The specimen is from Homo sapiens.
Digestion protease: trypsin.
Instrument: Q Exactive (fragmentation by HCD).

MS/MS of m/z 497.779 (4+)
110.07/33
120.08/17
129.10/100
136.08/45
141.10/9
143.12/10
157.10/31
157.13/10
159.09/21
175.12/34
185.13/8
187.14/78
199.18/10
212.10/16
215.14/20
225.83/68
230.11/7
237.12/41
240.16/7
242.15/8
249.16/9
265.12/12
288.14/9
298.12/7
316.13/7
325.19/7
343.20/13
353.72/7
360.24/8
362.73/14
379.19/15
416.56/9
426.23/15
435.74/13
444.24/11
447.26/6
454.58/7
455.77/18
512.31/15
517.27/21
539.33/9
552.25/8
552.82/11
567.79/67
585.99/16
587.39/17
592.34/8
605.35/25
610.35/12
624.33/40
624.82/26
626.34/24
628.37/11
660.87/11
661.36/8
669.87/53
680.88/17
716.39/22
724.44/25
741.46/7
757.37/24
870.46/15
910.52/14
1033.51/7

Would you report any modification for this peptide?
Yes (carbamidomethylation on K15).

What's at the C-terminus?
That is arginine (R).

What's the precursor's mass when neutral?
1987.087 Da, the result of (m/z minus 1.00728) times 4.

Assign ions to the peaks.
y1 (175.12); y2 (360.24); y4 (626.34); y5 (757.37); y5²⁺ (379.19); y6 (870.46); y6²⁺ (435.74); y7 (1033.51); y7²⁺ (517.27); y8²⁺ (567.79); y9²⁺ (624.33); y9³⁺ (416.56); y10²⁺ (680.88); y11²⁺ (716.39); b2 (215.14); b3 (343.20); b4 (444.24); b6 (628.37); b7 (741.46); b3-H2O (325.19); b4-H2O (426.23); b5-H2O (539.33); b6-H2O (610.35); a2 (187.14); IA-CO internal (157.13); IA internal (185.13); QT-H2O internal (212.10); QT internal (230.11); TY-CO internal (237.12); IQ internal (242.15); TY internal (265.12); imm(H) (110.07); imm(Y) (136.08)

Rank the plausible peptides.
#1 TIQTIALITYLMEHK(+57.02)R | 0.85
#2 something else | 0.15